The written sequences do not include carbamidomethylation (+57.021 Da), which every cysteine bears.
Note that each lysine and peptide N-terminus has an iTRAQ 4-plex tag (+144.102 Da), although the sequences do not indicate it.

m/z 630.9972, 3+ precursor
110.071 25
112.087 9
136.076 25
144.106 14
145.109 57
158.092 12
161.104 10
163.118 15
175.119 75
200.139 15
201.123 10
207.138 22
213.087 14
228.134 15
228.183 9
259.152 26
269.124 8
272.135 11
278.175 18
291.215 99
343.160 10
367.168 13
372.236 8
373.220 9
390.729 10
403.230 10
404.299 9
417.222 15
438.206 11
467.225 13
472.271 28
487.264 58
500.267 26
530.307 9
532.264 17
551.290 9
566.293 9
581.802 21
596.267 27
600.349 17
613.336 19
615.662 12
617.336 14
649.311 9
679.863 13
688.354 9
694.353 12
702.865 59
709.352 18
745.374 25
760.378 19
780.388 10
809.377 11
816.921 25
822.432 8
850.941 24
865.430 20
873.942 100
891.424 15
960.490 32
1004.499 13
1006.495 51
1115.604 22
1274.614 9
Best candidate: NLDIERPT(fo)YTNLNR
Confidence in the match: 85%
Mods: formylation on T8
Elemental formula: C78[13C]3H131N24[15N]O27
Calculated monoisotopic mass: 1889.9717 Da
Mass error: -1.0 ppm
Backbone bonds with an ion: 10 of 13
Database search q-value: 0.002
Precursor neutral mass: 1889.970 Da
Peak labels: Imm-R-NH3 (112.087); Imm-Y (136.076); tag ion (145.109); y(1)-NH3 (158.092); y(1) (175.119); b(1) (259.152); y(2)-NH3 (272.135); b(2) (372.236); b(3) (487.264); y(9)²⁺ (581.802); b(4) (600.349); y(5) (617.336); b(10)²⁺ (688.354); y(11)-NH3²⁺ (694.353); y(11)²⁺ (702.865); b(11)²⁺ (745.374); y(12)²⁺ (760.378); y(13)²⁺ (816.921); y(7)-H2O (891.424); y(8) (1006.495); y(10)-NH3 (1274.614)

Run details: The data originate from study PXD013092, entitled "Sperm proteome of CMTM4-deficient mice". Sample species: Mus musculus. Conditions of this sample: material: sperm; itraq mix: Cmtm4 knockout and wild type. Proteolytic enzyme: trypsin. Analysis was carried out on Q Exactive.